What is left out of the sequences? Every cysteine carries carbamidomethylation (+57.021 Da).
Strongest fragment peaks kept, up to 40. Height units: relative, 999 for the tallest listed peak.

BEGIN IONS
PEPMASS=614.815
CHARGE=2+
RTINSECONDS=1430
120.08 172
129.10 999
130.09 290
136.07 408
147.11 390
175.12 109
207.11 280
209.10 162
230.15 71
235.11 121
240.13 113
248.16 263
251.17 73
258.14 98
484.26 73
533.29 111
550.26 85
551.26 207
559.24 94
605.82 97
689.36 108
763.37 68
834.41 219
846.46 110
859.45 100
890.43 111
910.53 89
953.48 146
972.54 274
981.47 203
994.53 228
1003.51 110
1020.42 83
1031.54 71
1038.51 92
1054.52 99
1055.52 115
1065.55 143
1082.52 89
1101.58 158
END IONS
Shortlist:
* YATDRVGAFTK, probability 99%
Theoretical neutral mass: 1227.6248 Da | Intensity explained: 66% | Cleavages seen: 6 of 10 | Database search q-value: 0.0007 | Species: Flavobacterium johnsoniae | Residues whose order the peaks leave open: T3-G7
Interpreted peaks: 147.11 = y1, 248.16 = y2, 994.53 = y9, 1065.55 = y10, 533.29 = y10++, 235.11 = b2, 763.37 = b7, 834.41 = b8, 981.47 = b9, 1082.52 = b10, 129.10 = y1-H2O, 130.09 = y1-NH3, 230.15 = y2-H2O, 207.11 = a2, 953.48 = a9, 1054.52 = a10, 605.82 = p-H2O++, 120.08 = F immonium, 136.07 = Y immonium, 1055.52 = a10 iso1

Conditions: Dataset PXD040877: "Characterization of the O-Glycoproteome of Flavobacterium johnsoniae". This sample is of Flavobacterium johnsoniae UW101 origin. Sample details: strain: UW101; material: soluble fraction; extract: SDS-PAGE gel bands, trypsin digest. The enzyme used for digestion was trypsin. Spectrometer: Orbitrap Fusion Lumos.